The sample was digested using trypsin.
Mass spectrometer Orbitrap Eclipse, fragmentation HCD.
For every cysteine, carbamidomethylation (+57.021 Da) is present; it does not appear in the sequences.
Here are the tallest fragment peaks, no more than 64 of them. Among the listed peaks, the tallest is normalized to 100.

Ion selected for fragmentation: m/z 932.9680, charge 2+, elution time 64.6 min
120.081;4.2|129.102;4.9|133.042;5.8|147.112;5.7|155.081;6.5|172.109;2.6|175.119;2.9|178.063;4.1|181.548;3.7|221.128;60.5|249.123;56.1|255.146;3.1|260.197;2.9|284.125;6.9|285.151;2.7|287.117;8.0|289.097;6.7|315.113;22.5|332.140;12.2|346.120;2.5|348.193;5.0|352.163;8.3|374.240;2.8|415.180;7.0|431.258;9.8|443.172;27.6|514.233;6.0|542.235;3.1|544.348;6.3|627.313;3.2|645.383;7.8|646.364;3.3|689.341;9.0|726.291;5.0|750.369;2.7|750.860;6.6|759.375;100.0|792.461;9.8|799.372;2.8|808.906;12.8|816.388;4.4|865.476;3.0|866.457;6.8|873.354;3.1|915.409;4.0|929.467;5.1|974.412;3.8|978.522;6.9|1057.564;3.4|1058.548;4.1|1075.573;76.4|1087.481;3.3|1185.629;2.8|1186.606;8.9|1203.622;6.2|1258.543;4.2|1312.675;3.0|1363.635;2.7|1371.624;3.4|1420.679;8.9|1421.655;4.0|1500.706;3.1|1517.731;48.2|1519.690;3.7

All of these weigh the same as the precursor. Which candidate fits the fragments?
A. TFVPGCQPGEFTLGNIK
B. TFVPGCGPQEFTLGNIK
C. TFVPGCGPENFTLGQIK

A, peptide TFVPGCQPGEFTLGNIK.

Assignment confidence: near certain
Peaks accounted for:
120.081  Imm-F
129.102  y(1)-H2O
133.042  Imm-C(cam)
147.112  y(1)
155.081  internal-PG
221.128  a(2)
249.123  b(2)
260.197  y(2)
284.125  internal-PGE
289.097  internal-CQ
315.113  internal-PGC
348.193  b(3)
374.240  y(3)
431.258  y(4)
443.172  internal-PGCQ
544.348  y(5)
645.383  y(6)
750.369  y(14)-H2O++
750.860  y(14)-NH3++
759.375  y(14)++
792.461  y(7)
808.906  y(15)++
978.522  y(9)
1057.564  y(10)-H2O
1058.548  y(10)-NH3
1075.573  y(10)
1185.629  y(11)-H2O
1186.606  y(11)-NH3
1203.622  y(11)
1420.679  y(13)
1500.706  y(14)-NH3
1517.731  y(14)